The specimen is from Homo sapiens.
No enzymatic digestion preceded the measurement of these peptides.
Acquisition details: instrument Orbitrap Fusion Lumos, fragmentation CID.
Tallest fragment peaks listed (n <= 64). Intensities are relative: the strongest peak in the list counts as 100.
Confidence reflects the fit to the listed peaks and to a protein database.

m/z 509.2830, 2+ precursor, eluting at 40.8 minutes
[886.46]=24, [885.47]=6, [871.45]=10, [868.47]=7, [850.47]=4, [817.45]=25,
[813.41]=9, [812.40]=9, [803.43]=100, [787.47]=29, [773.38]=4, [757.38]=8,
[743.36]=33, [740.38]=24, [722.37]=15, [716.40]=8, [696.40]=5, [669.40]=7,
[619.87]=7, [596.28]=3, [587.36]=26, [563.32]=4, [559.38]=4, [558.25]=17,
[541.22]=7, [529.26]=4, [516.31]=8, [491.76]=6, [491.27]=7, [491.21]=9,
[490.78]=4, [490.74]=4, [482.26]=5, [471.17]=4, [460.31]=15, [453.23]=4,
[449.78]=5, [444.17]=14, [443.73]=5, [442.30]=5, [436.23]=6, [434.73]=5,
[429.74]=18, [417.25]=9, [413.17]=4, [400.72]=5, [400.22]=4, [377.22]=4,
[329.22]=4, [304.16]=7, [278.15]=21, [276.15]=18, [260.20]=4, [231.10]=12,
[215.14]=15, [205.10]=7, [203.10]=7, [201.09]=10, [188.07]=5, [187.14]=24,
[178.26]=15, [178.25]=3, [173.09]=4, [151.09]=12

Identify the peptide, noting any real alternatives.
TISEAVLER (prob. 99%)

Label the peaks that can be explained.
- 803.43: y7
- 587.36: y5
- 187.14: a2
- 215.14: b2
- 417.25: y3
- 716.40: y6
- 516.31: y4
- 304.16: y2
- 696.40: b7-H2O
- 400.22: y3-NH3

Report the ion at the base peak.
m/z 803.43 represents y7, namely the last 7 residues (SEAVLER), charge 1+.

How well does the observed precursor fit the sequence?
Computed m/z 509.2824, giving +1.2 ppm error.